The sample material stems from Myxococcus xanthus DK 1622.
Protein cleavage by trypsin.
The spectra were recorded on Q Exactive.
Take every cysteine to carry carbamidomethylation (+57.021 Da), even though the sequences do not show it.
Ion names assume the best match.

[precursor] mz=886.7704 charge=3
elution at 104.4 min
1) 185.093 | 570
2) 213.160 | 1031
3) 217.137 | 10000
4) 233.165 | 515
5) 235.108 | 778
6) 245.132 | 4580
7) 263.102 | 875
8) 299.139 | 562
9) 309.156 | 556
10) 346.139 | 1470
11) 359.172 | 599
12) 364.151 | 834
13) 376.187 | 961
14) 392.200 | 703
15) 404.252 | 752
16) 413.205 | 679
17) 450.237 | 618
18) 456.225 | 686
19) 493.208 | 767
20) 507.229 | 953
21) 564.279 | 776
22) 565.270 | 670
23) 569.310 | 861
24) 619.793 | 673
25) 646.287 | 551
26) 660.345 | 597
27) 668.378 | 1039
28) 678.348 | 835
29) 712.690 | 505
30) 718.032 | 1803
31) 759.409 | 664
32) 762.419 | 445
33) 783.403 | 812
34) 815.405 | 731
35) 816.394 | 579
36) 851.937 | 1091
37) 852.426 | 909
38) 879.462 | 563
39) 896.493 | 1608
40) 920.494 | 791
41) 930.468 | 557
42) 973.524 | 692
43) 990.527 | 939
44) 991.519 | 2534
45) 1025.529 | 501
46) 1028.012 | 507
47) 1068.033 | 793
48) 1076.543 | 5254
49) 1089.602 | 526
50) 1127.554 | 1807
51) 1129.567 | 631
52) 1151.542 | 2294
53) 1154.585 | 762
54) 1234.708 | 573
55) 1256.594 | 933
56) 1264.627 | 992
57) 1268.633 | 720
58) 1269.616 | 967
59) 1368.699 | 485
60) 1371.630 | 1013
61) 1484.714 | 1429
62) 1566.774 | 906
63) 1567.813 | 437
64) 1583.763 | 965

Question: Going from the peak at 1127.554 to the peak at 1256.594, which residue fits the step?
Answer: The step is 129.040; glutamate (E) has residue mass 129.043 and matches it.

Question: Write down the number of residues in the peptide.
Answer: Residue count: 23.

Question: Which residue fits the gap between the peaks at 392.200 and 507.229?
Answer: The separation is 115.029, consistent with aspartate (D) at residue mass 115.027.

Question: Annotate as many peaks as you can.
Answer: 450.237 y4, 565.270 y5 +D, 678.348 y6 +L, 815.405 y7 +H, 1127.554 y10 +PTN, 564.279 y10^2+, 1256.594 y11 +E, 1371.630 y12 +D, 1484.714 y13 +L, 1583.763 y14 +V, 1028.012 y18^2+, 1076.543 y19^2+ +P, 245.132 b2 +ML, 392.200 b3 +F, 507.229 b4 +D, 660.345 y6-H2O, 456.225 y8-H2O^2+, 619.793 y11-H2O^2+, 1068.033 y19-NH3^2+, 217.137 a2, 213.160 int LV, 235.108 int FD-CO, 263.102 int FD, 309.156 int PPN, 359.172 int PNF, 376.187 int LFD, 569.310 int PPNFL, 668.378 int PPNFLV

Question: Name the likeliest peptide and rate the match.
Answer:
* MLFDPPNFLVLDEPTNHLDMATK: 0.99
Further peaks fit a co-eluting peptide: VDTGCIVAFQPTVDYDIQMVSGIK (3+, m/z 886.10): 404.252 y4, 646.287 b6, 762.419 y7, 816.394 b8, 990.527 y9